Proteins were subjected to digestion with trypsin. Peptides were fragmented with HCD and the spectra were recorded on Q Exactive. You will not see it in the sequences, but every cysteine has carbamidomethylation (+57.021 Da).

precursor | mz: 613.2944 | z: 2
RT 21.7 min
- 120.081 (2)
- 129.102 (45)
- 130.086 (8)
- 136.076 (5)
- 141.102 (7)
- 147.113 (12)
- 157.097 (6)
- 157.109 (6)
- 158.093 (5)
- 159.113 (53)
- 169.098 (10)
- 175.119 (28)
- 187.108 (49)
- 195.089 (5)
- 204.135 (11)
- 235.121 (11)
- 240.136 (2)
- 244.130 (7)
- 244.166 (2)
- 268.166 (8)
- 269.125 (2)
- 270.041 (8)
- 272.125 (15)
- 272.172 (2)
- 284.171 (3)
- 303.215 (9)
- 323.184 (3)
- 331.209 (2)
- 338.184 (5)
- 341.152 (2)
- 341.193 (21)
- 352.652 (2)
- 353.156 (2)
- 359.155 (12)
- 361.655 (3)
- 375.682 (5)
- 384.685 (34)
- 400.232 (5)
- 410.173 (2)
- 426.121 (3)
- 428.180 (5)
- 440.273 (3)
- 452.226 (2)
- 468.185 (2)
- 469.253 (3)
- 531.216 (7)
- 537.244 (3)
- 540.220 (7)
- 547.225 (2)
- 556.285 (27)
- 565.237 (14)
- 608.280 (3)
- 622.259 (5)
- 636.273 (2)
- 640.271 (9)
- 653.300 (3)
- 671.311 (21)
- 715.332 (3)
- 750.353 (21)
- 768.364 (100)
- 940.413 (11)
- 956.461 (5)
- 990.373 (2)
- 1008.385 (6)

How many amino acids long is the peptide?
Peptide length = 12 residues.

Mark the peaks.
- y1-H2O, 129.102
- y1-NH3, 130.086
- y1, 147.113
- int. VG, 157.097
- a2, 159.113
- b2-H2O, 169.098
- b2, 187.108
- int. HG, 195.089
- y2, 204.135
- int. SVG, 244.130
- b3-H2O, 268.166
- int. VGD, 272.125
- y3-H2O, 323.184
- y3, 341.193
- int. SQH, 353.156
- int. SVGD, 359.155
- y7-H2O^2+, 375.682
- y7^2+, 384.685
- int. PN[+0.9840]SQ, 428.180
- y4-NH3, 452.226
- int. N[+0.9840]SQH, 468.185
- y4, 469.253
- y5, 556.285
- int. PN[+0.9840]SQH, 565.237
- int. PN[+0.9840]SQHG, 622.259
- y6-H2O, 653.300
- y6, 671.311
- y7-H2O, 750.353
- y7, 768.364
- y9, 940.413

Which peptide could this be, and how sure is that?
VSVGDPN[+0.9840]SQHGK (confidence 0.99)

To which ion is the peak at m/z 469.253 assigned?
At m/z 469.253: y4, corresponding to the last 4 residues (QHGK), charge 1+.

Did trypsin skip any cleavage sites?
No missed cleavages.

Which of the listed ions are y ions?
y1, y2, y3, y4, y5, y6, y7 and y9.